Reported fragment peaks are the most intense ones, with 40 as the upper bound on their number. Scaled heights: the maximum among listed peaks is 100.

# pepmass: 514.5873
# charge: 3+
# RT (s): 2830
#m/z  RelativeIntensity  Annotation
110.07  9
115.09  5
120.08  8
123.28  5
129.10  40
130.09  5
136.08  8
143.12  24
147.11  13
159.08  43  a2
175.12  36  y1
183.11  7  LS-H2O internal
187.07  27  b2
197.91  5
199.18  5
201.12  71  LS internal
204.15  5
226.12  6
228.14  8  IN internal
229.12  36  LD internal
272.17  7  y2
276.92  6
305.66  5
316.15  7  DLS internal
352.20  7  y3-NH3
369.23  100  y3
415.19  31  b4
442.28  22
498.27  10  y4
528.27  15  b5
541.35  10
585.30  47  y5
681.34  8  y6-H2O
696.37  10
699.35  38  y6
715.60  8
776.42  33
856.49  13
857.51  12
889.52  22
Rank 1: DALDLSDINSEPPR
Assignment confidence: 0.99
PTMs: none
Explained intensity: 64%
Backbone bonds with an ion: 9 of 13
From protein: Membrane-associated tyrosine- and threonine-specific cdc2-inhibitory kinase (PKMYT1, Q99640)
Location: 464-477
Protein's organism: Homo sapiens

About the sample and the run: The sample was prepared from Homo sapiens. Peptides were generated by digestion with trypsin. The experiment used HCD for fragmentation.